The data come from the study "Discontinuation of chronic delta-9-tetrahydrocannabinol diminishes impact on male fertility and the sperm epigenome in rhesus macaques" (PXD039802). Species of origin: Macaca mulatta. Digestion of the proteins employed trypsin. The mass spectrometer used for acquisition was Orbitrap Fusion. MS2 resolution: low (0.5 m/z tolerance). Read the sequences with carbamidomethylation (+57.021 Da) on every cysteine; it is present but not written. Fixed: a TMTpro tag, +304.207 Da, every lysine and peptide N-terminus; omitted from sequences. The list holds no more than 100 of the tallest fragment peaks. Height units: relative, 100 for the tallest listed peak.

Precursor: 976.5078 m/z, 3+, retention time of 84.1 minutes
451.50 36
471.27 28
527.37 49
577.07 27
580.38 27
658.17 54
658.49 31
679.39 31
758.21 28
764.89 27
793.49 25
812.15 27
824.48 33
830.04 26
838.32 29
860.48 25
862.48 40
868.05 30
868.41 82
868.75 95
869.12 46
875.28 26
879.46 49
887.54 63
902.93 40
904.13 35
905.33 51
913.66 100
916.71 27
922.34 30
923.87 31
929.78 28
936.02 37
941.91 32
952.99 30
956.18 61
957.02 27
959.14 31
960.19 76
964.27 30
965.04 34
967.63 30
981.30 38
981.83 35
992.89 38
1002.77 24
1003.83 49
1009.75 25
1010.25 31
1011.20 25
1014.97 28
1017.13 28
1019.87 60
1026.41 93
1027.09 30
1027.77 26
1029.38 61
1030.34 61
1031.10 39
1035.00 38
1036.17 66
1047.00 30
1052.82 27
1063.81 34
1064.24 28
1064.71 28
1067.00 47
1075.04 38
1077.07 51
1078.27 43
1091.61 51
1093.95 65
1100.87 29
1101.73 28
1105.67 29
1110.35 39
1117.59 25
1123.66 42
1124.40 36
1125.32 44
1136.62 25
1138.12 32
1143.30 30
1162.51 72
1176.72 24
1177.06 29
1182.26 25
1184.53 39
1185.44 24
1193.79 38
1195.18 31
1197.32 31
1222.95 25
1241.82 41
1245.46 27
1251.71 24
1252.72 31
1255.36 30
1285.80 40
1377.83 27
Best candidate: NLDHGVLVVGYGFEGANSDNNK 99%
Modified residues: only the fixed ones
Molecular formula: C116[13C]14H201N31[15N]4O41
Monoisotopic mass: 2926.5070 Da
Error: -1.9 ppm
Bonds covered: 10 of 21
Stretches of unproven order: L2-L7, G10-G12, G15-D19
Peak annotations: 527.37 is b(7)^2; 1125.32 is b(19)^2; 1123.66 is y(8); 902.93 is b(14)^2; 451.50 is y(1); 1252.72 is y(9); 679.39 is y(3); 1255.36 is y(21)^2; 577.07 is b(8)^2; 764.89 is b(12)^2; 1182.26 is b(20)^2; 1251.71 is b(9)